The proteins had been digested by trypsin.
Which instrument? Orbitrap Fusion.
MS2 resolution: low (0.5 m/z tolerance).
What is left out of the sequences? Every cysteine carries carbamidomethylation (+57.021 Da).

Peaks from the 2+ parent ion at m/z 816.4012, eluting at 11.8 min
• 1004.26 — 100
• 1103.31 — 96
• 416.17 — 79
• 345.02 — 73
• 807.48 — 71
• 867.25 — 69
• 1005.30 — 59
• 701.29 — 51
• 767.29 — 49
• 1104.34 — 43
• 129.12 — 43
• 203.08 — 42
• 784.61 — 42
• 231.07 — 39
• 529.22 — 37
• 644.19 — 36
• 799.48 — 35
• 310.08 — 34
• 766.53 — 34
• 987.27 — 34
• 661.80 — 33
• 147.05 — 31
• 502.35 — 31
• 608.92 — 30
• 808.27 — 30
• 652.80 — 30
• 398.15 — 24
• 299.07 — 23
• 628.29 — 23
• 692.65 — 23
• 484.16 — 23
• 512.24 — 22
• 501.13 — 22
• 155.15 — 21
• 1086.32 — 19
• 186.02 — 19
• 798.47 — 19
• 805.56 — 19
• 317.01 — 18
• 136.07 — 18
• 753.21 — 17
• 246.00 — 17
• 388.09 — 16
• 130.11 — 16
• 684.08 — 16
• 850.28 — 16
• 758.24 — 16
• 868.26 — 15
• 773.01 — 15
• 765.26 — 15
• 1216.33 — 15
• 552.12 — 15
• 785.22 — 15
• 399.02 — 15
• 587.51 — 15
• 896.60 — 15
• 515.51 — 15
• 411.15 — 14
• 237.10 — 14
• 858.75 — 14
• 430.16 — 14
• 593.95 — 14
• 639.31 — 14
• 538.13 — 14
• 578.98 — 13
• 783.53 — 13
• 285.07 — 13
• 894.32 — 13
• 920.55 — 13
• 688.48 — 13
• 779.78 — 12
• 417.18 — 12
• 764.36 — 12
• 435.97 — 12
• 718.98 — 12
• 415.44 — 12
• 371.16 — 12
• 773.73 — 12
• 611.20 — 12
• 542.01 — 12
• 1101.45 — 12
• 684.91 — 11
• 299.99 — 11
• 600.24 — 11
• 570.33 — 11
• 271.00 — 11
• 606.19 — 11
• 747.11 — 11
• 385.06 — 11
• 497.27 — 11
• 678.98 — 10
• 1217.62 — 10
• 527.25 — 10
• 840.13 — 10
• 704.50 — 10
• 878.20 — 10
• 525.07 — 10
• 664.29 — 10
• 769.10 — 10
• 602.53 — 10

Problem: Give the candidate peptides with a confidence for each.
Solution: VMNAIVHNNNNTYK (secure)

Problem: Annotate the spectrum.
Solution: [(147.05, "y_1"), (310.08, "y_2"), (411.15, "y_3"), (525.07, "y_4"), (639.31, "y_5"), (753.21, "y_6"), (867.25, "y_7"), (1004.26, "y_8"), (1103.31, "y_9"), (1216.33, "y_10"), (608.92, "y_10++"), (644.19, "y_11++"), (701.29, "y_12++"), (767.29, "y_13++"), (231.07, "b_2"), (345.02, "b_3"), (416.17, "b_4"), (529.22, "b_5"), (628.29, "b_6"), (765.26, "b_7"), (661.80, "b_12++"), (129.12, "y_1-H2O"), (398.15, "b_4-H2O"), (512.24, "b_5-NH3"), (611.20, "b_6-NH3"), (203.08, "a_2"), (317.01, "a_3"), (388.09, "a_4"), (501.13, "a_5"), (600.24, "a_6"), (807.48, "precursor-H2O++"), (136.07, "Imm-Y"), (417.18, "b_4 isotope"), (868.26, "y_7 isotope"), (1005.30, "y_8 isotope"), (1104.34, "y_9 isotope")]

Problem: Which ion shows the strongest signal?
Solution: mz=1004.26; ion=y_8; description=the last 8 residues (HNNNNTYK), charge 1+

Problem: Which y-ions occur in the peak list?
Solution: y1, y2, y3, y4, y5, y6, y7, y8, y9, y10, y11, y12 and y13.

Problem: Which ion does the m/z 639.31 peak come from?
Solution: The identity of the m/z 639.31 peak is y_5: the last 5 residues (NNTYK), charge 1+.